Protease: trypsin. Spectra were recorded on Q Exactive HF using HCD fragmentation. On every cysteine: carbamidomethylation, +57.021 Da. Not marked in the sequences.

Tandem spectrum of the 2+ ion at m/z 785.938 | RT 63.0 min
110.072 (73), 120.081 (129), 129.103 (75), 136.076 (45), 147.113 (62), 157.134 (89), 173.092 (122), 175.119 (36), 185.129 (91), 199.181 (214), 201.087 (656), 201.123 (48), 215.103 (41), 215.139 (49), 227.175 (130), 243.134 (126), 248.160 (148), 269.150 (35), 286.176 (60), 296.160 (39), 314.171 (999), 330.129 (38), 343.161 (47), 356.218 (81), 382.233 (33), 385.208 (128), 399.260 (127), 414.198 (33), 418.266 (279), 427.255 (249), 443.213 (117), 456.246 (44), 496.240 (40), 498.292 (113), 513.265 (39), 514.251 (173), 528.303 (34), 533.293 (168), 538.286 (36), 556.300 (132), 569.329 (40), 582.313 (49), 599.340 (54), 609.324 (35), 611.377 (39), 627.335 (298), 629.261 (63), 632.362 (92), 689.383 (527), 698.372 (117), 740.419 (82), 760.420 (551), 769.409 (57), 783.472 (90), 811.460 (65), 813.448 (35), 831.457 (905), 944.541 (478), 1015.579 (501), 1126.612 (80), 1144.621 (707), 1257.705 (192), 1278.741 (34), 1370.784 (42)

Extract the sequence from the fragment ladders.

The precursor sits at m/z 785.938 with charge 2+, so the neutral mass is 1569.861 Da.

Series: y; read from: C-terminus; start: water plus a proton (19.018):
y1 147.113: +128.095 = K
y2 248.160: +101.047 = T
y4 418.266: +170.106 = a gap that may be A + V, or G + L/I (this step gives no order)
y5 533.293: +115.027 = D
y6 632.362: +99.069 = V
y7 689.383: +57.021 = G
y8 760.420: +71.037 = A
y9 831.457: +71.037 = A
y10 944.541: +113.084 = L/I
y11 1015.579: +71.038 = A
y12 1144.621: +129.042 = E
y13 1257.705: +113.084 = L/I
y14 1370.784: +113.079 = L/I
Last y -> MH+ (whole peptide): 200.08 = a gap that may be A + E (this step gives no order)

Series: b; read from: N-terminus; start: a proton (1.007):
b2 201.087: +200.080 = a gap that may be A + E (this step gives no order)
b3 314.171: +113.084 = L/I
b4 427.255: +113.084 = L/I
b5 556.300: +129.045 = E
b6 627.335: +71.035 = A
b7 740.419: +113.084 = L/I
b8 811.460: +71.041 = A

What the steps support is {200.080}LLEALAAGVD{170.106}TK; they leave the rest open. Mass does not tell L from I, so L stands for either.

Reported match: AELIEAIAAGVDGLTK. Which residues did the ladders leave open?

Gap 200.080 -> AE (200.080)
Gap 170.106 -> GL (170.106)
Peptide mass: 1569.861 Da (calculated).

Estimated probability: 99%
Ions assigned:
m/z 129.103: y1-H2O
m/z 147.113: y1
m/z 157.134: int AI-CO
m/z 173.092: a2
m/z 185.129: int AI
m/z 199.181: int LI-CO
m/z 201.087: b2
m/z 215.103: int VD
m/z 215.139: int LT
m/z 227.175: int LI
m/z 243.134: int EL
m/z 248.160: y2
m/z 286.176: a3
m/z 296.160: b3-H2O
m/z 314.171: b3
m/z 343.161: int AGVD
m/z 356.218: int ELI
m/z 385.208: int EAIA
m/z 399.260: a4
m/z 418.266: y4
m/z 427.255: b4
m/z 528.303: a5
m/z 533.293: y5
m/z 538.286: b5-H2O
m/z 556.300: b5
m/z 599.340: a6
m/z 609.324: b6-H2O
m/z 627.335: b6
m/z 632.362: y6
m/z 689.383: y7
m/z 740.419: b7
m/z 760.420: y8
m/z 811.460: b8
m/z 813.448: y9-H2O
m/z 831.457: y9
m/z 944.541: y10
m/z 1015.579: y11
m/z 1126.612: y12-H2O
m/z 1144.621: y12
m/z 1257.705: y13
m/z 1370.784: y14